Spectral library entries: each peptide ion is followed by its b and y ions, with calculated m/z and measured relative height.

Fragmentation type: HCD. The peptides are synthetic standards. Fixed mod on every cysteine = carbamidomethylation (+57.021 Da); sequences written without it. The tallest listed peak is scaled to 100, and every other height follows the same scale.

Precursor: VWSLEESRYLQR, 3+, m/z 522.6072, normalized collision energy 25
175.119 1 y1
286.155 11 b2
303.178 1 y2
368.217 1 y5^2
373.187 1 b3
411.733 2 y6^2
476.254 1 y7^2
486.271 1 b4
540.775 4 y8^2
579.325 1 y4
597.317 5 y9^2
632.322 1 b10^2
640.833 100 y10^2
733.873 23 y11^2

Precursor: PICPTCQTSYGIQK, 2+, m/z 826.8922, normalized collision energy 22
147.113 2 y1
211.144 13 b2
275.171 7 y2
371.175 57 b3
445.277 6 y4
608.340 2 y5
641.808 6 y11^2
695.372 2 y6
721.824 100 y12^2
729.306 2 b6
796.420 4 y7
924.479 2 y8
958.412 2 b8
1084.509 4 y9
1208.507 2 b10
1282.610 61 y11
1378.613 4 b12
1442.640 10 y12

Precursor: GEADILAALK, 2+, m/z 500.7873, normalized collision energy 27
147.113 7 y1
187.071 100 b2
258.108 16 b3
260.197 7 y2
314.723 2 y6^2
331.234 11 y3
372.237 1 y7^2
373.135 11 b4
402.271 24 y4
407.755 3 y8^2
472.277 1 y9^2
486.219 7 b5
515.355 42 y5
599.304 1 b6
628.439 27 y6
670.341 1 b7
741.378 1 b8
743.466 45 y7
814.503 98 y8
854.462 1 b9

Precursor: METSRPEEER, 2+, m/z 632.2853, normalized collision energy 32
175.119 64 y1
261.090 24 b2
304.162 100 y2
433.204 15 y3
502.244 45 y8^2
605.271 30 b5
659.299 39 y5
831.367 17 b7
960.409 68 b8
1089.452 29 b9

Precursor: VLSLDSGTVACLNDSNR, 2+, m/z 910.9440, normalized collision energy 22
175.119 5 y1
213.160 13 b2
289.162 4 y2
300.192 11 b3
376.194 10 y3
413.276 5 b4
491.221 12 y4
528.303 20 b5
605.264 24 y5
615.335 6 b6
647.296 1 y12^2
672.356 6 b7
704.810 3 y13^2
718.348 20 y6
761.352 16 y14^2
773.404 12 b8
804.868 41 y15^2
861.410 7 y16^2
872.472 19 b9
878.378 54 y7
943.509 12 b10
949.416 100 y8
1048.484 32 y9
1103.540 6 b11
1149.532 16 y10
1206.553 28 y11
1216.624 5 b12
1293.585 29 y12
1330.667 3 b13
1408.612 30 y13
1445.694 2 b14
1521.696 5 y14
1608.728 11 y15
1646.769 2 b16

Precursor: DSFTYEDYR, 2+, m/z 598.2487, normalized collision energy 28
175.119 4 y1
203.066 15 b2
338.182 52 y2
350.135 8 b3
373.161 3 y5^2
423.685 3 y6^2
451.182 13 b4
453.209 13 y3
497.219 11 y7^2
582.252 37 y4
614.246 1 b5
743.288 1 b6
745.315 90 y5
846.363 100 y6
993.431 26 y7
1080.463 1 y8

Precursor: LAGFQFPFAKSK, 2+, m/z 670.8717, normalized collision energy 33
147.113 6 y1
185.128 31 b2
234.145 20 y2
242.150 33 b3
339.203 3 y6^2
362.240 17 y3
389.218 8 b4
412.737 1 y7^2
433.277 13 y4
476.766 3 y8^2
517.277 5 b5
550.300 6 y9^2
578.811 17 y10^2
580.345 6 y5
614.330 18 y11^2
664.345 3 b6
677.398 100 y6
761.398 1 b7
824.466 54 y7
908.466 1 b8
952.525 17 y8
979.504 1 b9
1099.594 5 y9
1156.615 23 y10
1194.631 1 b11
1227.652 7 y11

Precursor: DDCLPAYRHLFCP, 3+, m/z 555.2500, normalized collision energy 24
116.071 73 y1
231.061 36 b2
276.101 24 y2
391.092 26 b3
580.787 87 y9^2
637.329 40 y10^2
694.824 17 b11^2
717.344 100 y11^2
774.840 29 b12^2
774.858 29 y12^2
1160.567 12 y9

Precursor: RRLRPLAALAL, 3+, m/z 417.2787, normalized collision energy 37
132.102 48 y1
157.108 2 b2^2
203.139 17 y2
291.701 2 b4^2
396.769 6 b6^2
432.288 31 b7^2
467.806 100 b8^2
524.349 41 b9^2
559.867 10 b10^2
582.395 1 b4
863.569 1 b7
934.606 2 b8